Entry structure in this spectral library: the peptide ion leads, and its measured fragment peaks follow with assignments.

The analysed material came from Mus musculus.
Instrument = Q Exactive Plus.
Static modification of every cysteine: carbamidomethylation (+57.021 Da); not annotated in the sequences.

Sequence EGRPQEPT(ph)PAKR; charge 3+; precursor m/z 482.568
102.055 26 a1
110.071 10
115.086 6
129.102 60
130.086 6
147.112 9
175.119 26 y1
181.097 10
201.123 14
226.118 6 int(PQ)
229.117 14
236.155 35 y4++
261.642 6
269.161 5
275.639 7 b5-H2O++
291.671 19
303.213 5 y2
325.160 12 b3-H2O
326.200 27 y6-H3PO4++
340.159 6 b6-H2O++
343.171 7 b3
349.164 6 b6++
358.189 20
359.202 5
374.249 10 y3
375.188 20 y6++
406.903 10
407.711 27
410.883 5
432.229 6
437.902 23
439.244 15 int(GRPQ)
439.593 7
443.591 7
443.905 82
449.908 100 prec-H3PO4+++
471.303 46 y4
476.250 5
476.568 8
503.287 20
550.274 22 b5-H2O
552.824 14
554.341 26 y5-H3PO4
561.327 6
561.833 6
568.282 13 b5
582.334 31
586.289 5
601.334 6
609.363 25
609.859 33
618.319 13
627.808 7
651.397 29 y6-H3PO4
659.375 5
664.877 5
669.328 18 a6
673.884 18
679.313 21 b6-H2O
697.325 53 b6
701.391 7
715.370 6
729.387 8
877.432 12
Probability: 0.99

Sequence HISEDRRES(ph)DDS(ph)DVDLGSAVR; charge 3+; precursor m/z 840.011
175.119 8 y1
178.053 11
210.025 21
212.021 4
223.155 13 a2
251.150 11 b2
440.253 3
489.276 3 y5
511.285 3
512.248 5 b8++
546.762 6 b9-H3PO4++
574.295 3
582.251 6 b5
602.361 15 y6
604.271 7 b10-H3PO4++
633.652 3
633.985 7
637.851 42
647.309 5
652.784 3
653.262 4 b10++
661.789 6 b11-H3PO4++
686.364 16
696.293 3
704.695 3
710.778 6 b11++
712.378 4
717.388 7 y7
745.296 3 b12-H3PO4++
753.810 6
768.693 9
769.023 15
774.404 4
774.694 100
780.700 11
801.351 14
802.005 6
802.803 6 b13-H3PO4++
807.052 4
807.353 100 prec-H3PO4+++
813.348 5
816.460 9 y8
817.453 3 y8 iso1
831.376 3
860.863 6
861.456 8
862.436 4
870.919 3
909.843 5 b15-H3PO4++
919.905 4 y16-H3PO4++
931.485 4 y9
932.480 6
959.507 4
970.469 3
1000.501 5 y10-H3PO4
1036.469 4
1046.545 4
1085.454 11 y19-H3PO4++
1098.490 6 y10
1102.577 3
1115.531 5 y11-H3PO4
1142.000 3 y20-H3PO4++
1146.588 18
1371.718 17
Probability: 0.98